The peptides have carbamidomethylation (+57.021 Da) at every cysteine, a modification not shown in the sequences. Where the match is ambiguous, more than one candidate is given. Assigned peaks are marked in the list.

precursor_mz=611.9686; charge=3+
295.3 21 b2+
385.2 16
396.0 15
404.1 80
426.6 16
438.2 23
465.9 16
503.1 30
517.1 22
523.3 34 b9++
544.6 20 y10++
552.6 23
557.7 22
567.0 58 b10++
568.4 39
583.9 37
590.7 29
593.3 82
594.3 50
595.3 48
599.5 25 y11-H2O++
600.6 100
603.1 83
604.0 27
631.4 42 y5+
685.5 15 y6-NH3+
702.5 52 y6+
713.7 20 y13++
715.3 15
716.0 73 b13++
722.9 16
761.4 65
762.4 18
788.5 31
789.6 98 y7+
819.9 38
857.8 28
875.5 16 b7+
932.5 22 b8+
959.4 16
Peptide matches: {"MYNPLQQGLSANINDR": "almost certain"}
Chemical formula: C77H124N24O26S
Monoisotopic mass: 1832.8839 Da
Mass error: +0.0 ppm
Share of listed intensity explained: 33%

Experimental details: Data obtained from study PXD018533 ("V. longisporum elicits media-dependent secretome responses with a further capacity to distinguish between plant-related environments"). The sample derives from Verticillium longisporum. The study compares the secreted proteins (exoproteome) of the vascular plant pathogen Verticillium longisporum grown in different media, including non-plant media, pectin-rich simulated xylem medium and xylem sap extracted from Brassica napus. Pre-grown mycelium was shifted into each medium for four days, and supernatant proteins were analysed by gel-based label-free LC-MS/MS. Conditions of this sample: strain: Vl43; material: culture supernatant (exoproteome); medium: simulated xylem medium; time: 4 days in test medium after 4 days pre-culture. Peptides were generated by digestion with trypsin. Instrument used: LTQ Orbitrap Velos. Fragmentation used: CID. MS2 resolution: low (0.5 m/z tolerance).